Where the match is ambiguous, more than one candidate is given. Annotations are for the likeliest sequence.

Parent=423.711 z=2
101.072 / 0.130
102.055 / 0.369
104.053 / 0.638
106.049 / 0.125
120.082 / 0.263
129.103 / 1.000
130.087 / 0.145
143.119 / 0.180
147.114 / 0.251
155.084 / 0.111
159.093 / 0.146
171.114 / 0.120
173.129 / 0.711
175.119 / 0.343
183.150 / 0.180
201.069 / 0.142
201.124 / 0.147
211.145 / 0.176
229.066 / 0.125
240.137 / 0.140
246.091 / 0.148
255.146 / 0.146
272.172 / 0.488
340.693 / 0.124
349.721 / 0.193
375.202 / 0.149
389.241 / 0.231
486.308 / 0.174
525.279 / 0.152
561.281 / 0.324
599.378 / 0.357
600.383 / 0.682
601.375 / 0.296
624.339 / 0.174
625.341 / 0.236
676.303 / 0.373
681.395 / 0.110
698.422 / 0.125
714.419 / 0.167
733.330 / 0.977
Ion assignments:
- y1+ +R, 175.119
- y3+ +AE, 375.202
- y4+ +W, 561.281
- y5+ +D, 676.303
- y6+ +G, 733.330
- b2+ +LG, 171.114
- a2+, 143.119
- imm. E, 102.055
- imm. W, 159.093
Hits:
#1 LGDWAER (prob. 0.98)
Modified residues: none
Calculated mass: 845.4032 Da
Explained intensity: 27%
Backbone bonds with an ion: 5 of 6
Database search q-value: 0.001
Measured neutral mass: 845.407 Da

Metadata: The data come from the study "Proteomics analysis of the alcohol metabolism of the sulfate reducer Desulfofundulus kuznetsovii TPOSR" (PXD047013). The sample was taken from Desulfofundulus sp. TPOSR. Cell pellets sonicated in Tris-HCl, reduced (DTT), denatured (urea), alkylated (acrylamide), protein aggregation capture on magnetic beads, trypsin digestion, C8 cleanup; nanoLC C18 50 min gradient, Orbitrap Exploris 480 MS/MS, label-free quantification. Proteolytic enzyme: trypsin. Fragment spectra were generated by HCD and measured on Orbitrap Exploris 480.